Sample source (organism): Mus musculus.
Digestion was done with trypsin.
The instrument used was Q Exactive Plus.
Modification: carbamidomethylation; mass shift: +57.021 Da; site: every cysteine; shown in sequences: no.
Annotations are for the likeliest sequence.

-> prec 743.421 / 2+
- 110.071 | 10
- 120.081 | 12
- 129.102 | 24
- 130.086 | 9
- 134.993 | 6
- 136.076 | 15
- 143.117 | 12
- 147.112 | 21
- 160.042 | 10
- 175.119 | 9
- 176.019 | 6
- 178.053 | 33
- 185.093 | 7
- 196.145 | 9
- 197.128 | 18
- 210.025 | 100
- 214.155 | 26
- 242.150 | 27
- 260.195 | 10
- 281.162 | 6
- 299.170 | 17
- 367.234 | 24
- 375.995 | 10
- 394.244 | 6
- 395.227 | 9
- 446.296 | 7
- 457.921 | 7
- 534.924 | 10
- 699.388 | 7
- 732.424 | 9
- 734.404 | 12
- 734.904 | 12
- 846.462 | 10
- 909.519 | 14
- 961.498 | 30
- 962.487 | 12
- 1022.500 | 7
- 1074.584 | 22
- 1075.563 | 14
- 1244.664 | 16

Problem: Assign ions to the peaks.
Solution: 147.112 (y1), 260.195 (y2), 446.296 (y4), 732.424 (y7), 846.462 (y8), 961.498 (y9), 1074.584 (y10), 1244.664 (y12), 242.150 (b2), 299.170 (b3), 129.102 (y1-H2O), 130.086 (y1-NH3), 281.162 (b3-H2O), 394.244 (b4-H2O), 395.227 (b4-NH3), 214.155 (a2), 734.404 (precursor-H2O 2+), 734.904 (precursor-NH3 2+)

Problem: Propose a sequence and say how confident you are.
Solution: {"QLGIIDNNTASVLK": 0.99}

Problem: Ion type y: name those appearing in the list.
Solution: y1, y2, y4, y7, y8, y9, y10 and y12.